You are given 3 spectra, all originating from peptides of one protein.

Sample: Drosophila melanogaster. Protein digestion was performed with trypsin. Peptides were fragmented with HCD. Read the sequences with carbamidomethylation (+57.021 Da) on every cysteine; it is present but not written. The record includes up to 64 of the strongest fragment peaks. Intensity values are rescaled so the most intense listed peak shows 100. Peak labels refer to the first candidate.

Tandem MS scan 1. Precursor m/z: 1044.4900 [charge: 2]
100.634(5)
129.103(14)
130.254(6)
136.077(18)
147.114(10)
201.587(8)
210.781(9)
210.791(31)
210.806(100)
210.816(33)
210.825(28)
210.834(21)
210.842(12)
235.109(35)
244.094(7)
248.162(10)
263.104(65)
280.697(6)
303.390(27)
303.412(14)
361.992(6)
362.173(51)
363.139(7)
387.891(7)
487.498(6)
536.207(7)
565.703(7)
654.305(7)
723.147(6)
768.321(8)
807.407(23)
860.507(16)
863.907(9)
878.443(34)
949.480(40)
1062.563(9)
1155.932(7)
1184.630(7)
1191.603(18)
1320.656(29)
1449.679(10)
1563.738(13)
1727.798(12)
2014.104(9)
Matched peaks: 147.114 y1 +K, 248.162 y2 +T, 807.407 y7, 878.443 y8 +A, 949.480 y9 +A, 1062.563 y10 +L, 1191.603 y11 +E, 1320.656 y12 +E, 1563.738 y14 +NE, 863.907 y15 2+ +Y, 263.104 b2 +DF, 362.173 b3 +V, 768.321 b6 +YNE, 129.103 y1-H2O, 235.109 a2, 244.094 int. NE, 136.077 immonium Y
Best hit: DFVYNEEELAAGKNEMTK
Chance of being right: 99%

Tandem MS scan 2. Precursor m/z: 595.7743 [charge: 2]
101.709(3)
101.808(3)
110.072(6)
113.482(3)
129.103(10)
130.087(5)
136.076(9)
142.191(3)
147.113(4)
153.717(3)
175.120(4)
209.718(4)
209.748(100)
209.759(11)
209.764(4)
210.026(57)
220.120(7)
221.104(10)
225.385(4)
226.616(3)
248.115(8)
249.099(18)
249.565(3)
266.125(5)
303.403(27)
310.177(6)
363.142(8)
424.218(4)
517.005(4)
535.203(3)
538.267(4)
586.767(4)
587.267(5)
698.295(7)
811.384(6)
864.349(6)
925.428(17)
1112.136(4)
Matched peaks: 147.113 y1 +K, 310.177 y2 +Y, 424.218 y3 +N, 538.267 y4 +N, 698.295 y5 +C, 811.384 y6 +L, 925.428 y7 +N, 266.125 b2 +QH, 129.103 y1-H2O, 130.087 y1-NH3, 248.115 b2-H2O, 249.099 b2-NH3, 363.142 b3-NH3, 864.349 b7-NH3, 586.767 p-H2O 2+, 587.267 p-NH3 2+, 110.072 immonium H, 136.076 immonium Y
Best hit: QHNLCNNYK
Chance of being right: 99%

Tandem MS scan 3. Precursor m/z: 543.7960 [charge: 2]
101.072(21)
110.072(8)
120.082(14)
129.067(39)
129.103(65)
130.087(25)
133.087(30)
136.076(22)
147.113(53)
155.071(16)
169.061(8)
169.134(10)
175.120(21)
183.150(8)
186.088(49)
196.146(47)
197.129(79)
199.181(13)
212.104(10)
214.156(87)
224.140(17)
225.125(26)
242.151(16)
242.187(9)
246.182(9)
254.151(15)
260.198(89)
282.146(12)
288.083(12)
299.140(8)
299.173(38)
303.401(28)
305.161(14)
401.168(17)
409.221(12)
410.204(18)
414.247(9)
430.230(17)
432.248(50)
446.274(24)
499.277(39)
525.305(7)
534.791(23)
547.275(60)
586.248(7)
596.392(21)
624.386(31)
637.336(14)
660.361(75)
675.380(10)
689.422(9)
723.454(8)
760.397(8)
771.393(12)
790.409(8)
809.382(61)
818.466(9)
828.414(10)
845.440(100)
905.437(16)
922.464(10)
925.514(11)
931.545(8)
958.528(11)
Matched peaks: 147.113 y1 +K, 260.198 y2 +L, 432.248 y4 +GD, 547.275 y5 +D, 660.361 y6 +I, 845.440 y8 +GQ, 958.528 y9 +I, 242.151 b2 +QI, 299.173 b3 +G, 129.103 y1-H2O, 130.087 y1-NH3, 242.187 y2-H2O, 771.393 y7-NH3, 828.414 y8-NH3, 224.140 b2-H2O, 225.125 b2-NH3, 282.146 b3-NH3, 409.221 b4-H2O, 410.204 b4-NH3, 637.336 b6-H2O, 809.382 b8-H2O, 922.464 b9-H2O, 101.072 a1, 214.156 a2, 534.791 p-H2O 2+, 186.088 int. GQ, 288.083 int. DGD, 401.168 int. IDGD
Best hit: QIGQIDGDLK
Chance of being right: 99%

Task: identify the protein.
V-type proton ATPase subunit C (Vha44, Q9V7N5).

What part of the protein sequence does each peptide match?
QHNLCNNYK (30-38), QIGQIDGDLK (577-586), DFVYNEEELAAGKNEMTK (699-716).

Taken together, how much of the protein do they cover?
Coverage: 37 of 836 residues, 4%.